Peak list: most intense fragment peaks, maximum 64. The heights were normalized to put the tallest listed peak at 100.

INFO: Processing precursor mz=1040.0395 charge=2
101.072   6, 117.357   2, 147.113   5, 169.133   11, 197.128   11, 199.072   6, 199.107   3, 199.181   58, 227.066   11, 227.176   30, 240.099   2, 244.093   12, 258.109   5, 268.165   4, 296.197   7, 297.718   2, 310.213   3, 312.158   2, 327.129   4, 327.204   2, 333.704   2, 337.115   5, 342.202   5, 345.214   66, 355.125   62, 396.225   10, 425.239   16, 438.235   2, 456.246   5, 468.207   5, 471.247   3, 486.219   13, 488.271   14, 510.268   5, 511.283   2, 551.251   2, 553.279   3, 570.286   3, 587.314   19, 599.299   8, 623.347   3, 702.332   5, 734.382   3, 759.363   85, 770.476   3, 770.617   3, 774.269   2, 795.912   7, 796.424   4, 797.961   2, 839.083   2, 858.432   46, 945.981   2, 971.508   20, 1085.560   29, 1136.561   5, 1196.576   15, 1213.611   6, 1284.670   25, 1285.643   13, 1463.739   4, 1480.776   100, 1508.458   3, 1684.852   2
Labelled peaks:
ion	m/z
y1 +K	147.11
y3 +PT	345.21
y5 +NQ	587.31
y7 +GD	759.36
y8 +V	858.43
y9 +L	971.51
y10 +N	1085.56
y11 +Q	1213.61
y14 +PVA	1480.78
b2 +LI	227.18
b3 +S[Formyl]	342.20
b4 +E	471.25
b5 +Q	599.30
y3-H2O	327.20
y4-NH3	456.25
y5-NH3	570.29
y14-NH3	1463.74
y15-H2O^2	795.91
a2	199.18
int PV-CO	169.13
int PV	197.13
int PT	199.11
int EQ-H2O	240.10
int EQ	258.11
int PVA	268.17
int QPVA	396.23
int IS[Formyl]EQ	486.22
int PVAQN	510.27
int PVAQNL	623.35
immonium Q	101.07
Putative peptide: LIS[Formyl]EQPVAQNLVGDNQPTK 0.80 / [Formyl]-LISEQPVAQNLVGDNQPTK 0.05
Precursor neutral mass: 2078.064 Da

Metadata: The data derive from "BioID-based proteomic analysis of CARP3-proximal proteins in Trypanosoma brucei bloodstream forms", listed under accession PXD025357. Source species: Trypanosoma brucei. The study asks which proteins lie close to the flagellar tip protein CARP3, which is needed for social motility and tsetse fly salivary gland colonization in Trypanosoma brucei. Sample details: material: cells; time: bloodstream form. Digestion of the proteins employed trypsin. Instrument of acquisition: Q Exactive. Charge deconvolution was applied to those fragments whose charge was readable.